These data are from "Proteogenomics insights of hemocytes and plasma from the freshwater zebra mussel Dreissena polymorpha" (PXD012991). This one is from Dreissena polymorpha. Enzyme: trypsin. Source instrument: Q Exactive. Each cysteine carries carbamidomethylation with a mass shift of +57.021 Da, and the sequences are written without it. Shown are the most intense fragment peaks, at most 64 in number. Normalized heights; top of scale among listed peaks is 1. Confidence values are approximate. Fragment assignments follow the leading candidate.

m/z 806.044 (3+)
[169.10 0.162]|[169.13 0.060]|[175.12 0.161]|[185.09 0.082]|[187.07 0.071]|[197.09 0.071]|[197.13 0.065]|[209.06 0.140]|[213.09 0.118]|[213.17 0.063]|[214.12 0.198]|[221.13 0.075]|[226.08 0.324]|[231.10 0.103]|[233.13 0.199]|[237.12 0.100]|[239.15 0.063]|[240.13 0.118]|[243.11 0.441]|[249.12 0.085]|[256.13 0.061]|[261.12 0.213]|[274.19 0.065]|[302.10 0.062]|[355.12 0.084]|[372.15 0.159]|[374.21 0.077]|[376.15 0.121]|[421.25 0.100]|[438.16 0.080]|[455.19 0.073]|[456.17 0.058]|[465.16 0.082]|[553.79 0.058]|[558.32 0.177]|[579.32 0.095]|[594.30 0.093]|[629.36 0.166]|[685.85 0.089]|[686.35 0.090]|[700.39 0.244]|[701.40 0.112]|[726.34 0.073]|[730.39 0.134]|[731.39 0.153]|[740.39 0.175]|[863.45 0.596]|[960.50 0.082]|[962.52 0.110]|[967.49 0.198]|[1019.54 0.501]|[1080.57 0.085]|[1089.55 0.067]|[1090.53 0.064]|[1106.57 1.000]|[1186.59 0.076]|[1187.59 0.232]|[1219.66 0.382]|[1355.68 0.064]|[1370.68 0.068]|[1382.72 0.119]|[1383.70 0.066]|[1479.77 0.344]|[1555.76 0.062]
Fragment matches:
* 175.12 = y1+
* 274.19 = y2+
* 421.25 = y3+
* 558.32 = y4+
* 629.36 = y5+
* 700.39 = y6+
* 863.45 = y7+
* 962.52 = y8+
* 1019.54 = y9+
* 1106.57 = y10+
* 553.79 = y10++
* 1219.66 = y11+
* 1382.72 = y12+
* 1479.77 = y13+
* 740.39 = y13++
* 243.11 = b2+
* 372.15 = b3+
* 1089.55 = y10-NH3+
* 226.08 = b2-NH3+
* 355.12 = b3-NH3+
* 455.19 = b4-H2O+
* 456.17 = b4-NH3+
* 185.09 = int DP-CO
* 187.07 = int GE
* 213.09 = int DP
* 231.10 = int ET
* 233.13 = int PY-CO
* 261.12 = int PY
* 302.10 = int GED
* 374.21 = int PYL
* 376.15 = int DPY
* 465.16 = int YGED
Assignment: NQETYGEDPYLSGVYAAHFVR 0.99
Chemical formula: C109H154N28O35; Monoisotopic mass: 2415.1131 Da; Share of listed intensity explained: 67%; Backbone bonds with an ion: 15 of 20; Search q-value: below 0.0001; Measured neutral mass: 2415.110 Da; Residues the ladder does not order: N1-Q2, T4-D8